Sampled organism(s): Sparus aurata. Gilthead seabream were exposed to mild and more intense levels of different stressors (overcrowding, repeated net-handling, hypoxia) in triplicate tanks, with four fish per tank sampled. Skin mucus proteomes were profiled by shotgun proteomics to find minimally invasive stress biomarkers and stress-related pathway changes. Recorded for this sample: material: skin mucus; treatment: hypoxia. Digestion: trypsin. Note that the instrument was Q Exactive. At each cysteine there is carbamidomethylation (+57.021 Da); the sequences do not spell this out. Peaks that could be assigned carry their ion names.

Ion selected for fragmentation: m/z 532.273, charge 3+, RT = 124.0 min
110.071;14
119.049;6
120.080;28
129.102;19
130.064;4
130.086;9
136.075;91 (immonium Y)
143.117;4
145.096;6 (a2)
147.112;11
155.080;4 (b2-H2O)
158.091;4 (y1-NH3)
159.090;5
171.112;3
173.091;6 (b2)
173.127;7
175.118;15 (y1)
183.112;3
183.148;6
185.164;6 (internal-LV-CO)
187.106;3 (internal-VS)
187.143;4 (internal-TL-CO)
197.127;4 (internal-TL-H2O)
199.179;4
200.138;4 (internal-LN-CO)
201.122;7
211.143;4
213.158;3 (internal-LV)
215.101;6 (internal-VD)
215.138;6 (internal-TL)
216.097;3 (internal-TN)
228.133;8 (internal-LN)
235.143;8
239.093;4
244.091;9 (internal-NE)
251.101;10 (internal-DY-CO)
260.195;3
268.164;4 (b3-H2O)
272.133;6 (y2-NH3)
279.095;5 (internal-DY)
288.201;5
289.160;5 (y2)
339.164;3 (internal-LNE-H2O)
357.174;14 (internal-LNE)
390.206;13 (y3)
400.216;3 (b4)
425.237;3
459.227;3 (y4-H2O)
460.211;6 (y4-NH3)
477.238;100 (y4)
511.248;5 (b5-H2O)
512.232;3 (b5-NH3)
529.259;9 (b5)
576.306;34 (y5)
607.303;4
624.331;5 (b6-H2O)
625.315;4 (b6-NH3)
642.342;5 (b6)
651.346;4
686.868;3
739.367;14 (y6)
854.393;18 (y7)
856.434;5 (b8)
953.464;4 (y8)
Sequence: ATLNELVDYVSTNR (0.99)
Modified residues: none; Calculated monoisotopic mass: 1593.7999 Da; From protein: Serine/threonine protein phosphatase 2A regulatory subunit (PPP2R5A, A0A671VE42)